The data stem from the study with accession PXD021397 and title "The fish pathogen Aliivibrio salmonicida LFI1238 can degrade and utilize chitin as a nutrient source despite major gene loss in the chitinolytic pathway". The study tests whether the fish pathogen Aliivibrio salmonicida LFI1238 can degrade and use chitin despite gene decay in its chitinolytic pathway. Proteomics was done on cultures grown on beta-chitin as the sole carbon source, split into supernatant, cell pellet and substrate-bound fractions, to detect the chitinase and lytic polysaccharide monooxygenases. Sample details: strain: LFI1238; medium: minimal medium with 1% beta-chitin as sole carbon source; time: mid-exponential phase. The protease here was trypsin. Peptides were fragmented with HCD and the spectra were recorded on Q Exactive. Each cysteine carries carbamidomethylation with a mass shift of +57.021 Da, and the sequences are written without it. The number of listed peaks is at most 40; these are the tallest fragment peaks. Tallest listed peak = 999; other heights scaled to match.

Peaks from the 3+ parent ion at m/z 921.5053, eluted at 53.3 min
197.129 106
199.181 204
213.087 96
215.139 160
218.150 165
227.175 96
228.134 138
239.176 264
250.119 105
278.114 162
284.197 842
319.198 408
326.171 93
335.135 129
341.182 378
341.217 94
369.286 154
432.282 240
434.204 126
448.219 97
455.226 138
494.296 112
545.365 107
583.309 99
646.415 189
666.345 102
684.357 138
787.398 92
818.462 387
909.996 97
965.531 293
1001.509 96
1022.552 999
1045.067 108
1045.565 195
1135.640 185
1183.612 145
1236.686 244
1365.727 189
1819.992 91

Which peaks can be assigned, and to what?
197.13 is int(TI-H2O), 199.18 is int(LI-CO), 213.09 is int(PD), 215.14 is int(TI), 218.15 is y2, 227.18 is int(LI), 228.13 is int(IN), 250.12 is int(NY-CO), 278.11 is int(NY), 284.20 is b3, 319.20 is y3, 335.14 is int(NYG), 341.18 is int(PDK), 341.22 is int(LIN), 432.28 is y4, 434.20 is int(NYGV), 448.22 is int(INYG), 455.23 is int(NPDK), 494.30 is b5-NH3, 545.37 is y5, 583.31 is int(PDKIE), 646.42 is y6, 684.36 is int(PDKIET), 818.46 is y8, 910.00 is y17(2+), 965.53 is y9, 1022.55 is y10, 1045.07 is y20(2+), 1045.57 is y20(2+)+i, 1135.64 is y11, 1183.61 is y22(2+), 1236.69 is y12, 1365.73 is y13

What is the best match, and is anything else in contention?
VALINYGVNPDKIETIGFGDTLLTAK
Conf.: 99%

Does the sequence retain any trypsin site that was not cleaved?
1, on the C-terminal side of K12.